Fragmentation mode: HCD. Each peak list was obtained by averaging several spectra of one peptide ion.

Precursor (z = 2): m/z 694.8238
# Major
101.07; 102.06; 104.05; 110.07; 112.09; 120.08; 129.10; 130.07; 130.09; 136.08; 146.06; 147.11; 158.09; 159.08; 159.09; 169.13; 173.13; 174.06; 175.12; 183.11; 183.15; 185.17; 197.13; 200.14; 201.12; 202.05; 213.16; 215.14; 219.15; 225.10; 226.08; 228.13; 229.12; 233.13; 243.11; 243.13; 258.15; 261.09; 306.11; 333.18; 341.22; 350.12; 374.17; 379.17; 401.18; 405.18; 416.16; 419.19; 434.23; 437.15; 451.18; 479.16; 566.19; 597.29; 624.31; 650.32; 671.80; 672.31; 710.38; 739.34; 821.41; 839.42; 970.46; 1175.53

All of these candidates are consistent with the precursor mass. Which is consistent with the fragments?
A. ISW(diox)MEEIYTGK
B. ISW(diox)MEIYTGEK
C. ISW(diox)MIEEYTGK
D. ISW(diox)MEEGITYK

Option: B; peptide: ISW(diox)MEIYTGEK. How many b and y ions does each candidate match? 6 for A, 9 for B, 6 for C and 6 for D.

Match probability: 99%
Matched peaks:
147.11	y_1 +K
333.18	y_3 +GE
434.23	y_4 +T
597.29	y_5 +Y
710.38	y_6 +I
839.42	y_7 +E
970.46	y_8 +M
201.12	b_2 +IS
419.19	b_3 +W(diox)
129.10	y_1-H2O
130.09	y_1-NH3
258.15	y_2-H2O
821.41	y_7-H2O
183.11	b_2-H2O
401.18	b_3-H2O
173.13	a_2
374.17	int MEI
437.15	int SW(diox)M
451.18	int YTGE
479.16	int W(diox)ME
566.19	int SW(diox)ME
102.06	E immonium
104.05	M immonium
136.08	Y immonium
159.09	W immonium